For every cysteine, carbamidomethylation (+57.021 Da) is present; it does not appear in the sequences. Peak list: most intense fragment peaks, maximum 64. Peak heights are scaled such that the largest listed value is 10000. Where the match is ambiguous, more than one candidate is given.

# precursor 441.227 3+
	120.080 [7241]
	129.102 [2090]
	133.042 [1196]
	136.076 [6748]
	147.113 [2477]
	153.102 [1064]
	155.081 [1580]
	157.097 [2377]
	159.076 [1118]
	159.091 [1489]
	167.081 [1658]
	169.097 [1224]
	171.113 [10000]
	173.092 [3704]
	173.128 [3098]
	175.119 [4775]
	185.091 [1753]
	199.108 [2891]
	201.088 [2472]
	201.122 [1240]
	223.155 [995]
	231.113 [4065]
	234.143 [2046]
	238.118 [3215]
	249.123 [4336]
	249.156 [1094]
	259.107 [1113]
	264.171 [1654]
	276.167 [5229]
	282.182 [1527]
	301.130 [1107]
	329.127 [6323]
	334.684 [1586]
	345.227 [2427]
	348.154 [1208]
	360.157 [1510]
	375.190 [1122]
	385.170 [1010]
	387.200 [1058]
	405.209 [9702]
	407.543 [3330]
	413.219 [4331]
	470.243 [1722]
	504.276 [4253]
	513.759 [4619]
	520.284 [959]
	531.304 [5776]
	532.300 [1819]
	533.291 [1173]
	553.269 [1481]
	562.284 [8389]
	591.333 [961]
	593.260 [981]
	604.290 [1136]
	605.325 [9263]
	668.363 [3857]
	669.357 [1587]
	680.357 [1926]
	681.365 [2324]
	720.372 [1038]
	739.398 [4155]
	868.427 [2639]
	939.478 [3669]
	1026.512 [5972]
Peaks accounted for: 175.12 -> y1, 345.23 -> y3, 531.30 -> y4, 668.36 -> y5, 334.68 -> y5++, 739.40 -> y6, 939.48 -> y8, 470.24 -> y8++, 1026.51 -> y9, 513.76 -> y9++, 562.28 -> y10++, 375.19 -> y10+++, 407.54 -> y11+++, 199.11 -> b2, 171.11 -> a2, 385.17 -> internal PSAE, 159.09 -> W immonium
Candidate peptides:
- TPPSAEAHWAVR [99%]
Elemental formula: C59H88N18O17; Theoretical neutral mass: 1320.6575 Da; Explained intensity: 35%; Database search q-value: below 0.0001; Organism: Homo sapiens; Measured neutral mass: 1320.659 Da; Specificity: one end was not made by the enzyme

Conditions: In terms of species, the sample is from Homo sapiens. Sample conditions: material: L-PRF conditioned medium; extract: conditioned medium, 3 kDa ultrafiltration. Digestion of the proteins employed trypsin. For these measurements the instrument was LTQ Orbitrap Elite and fragmentation was done by HCD.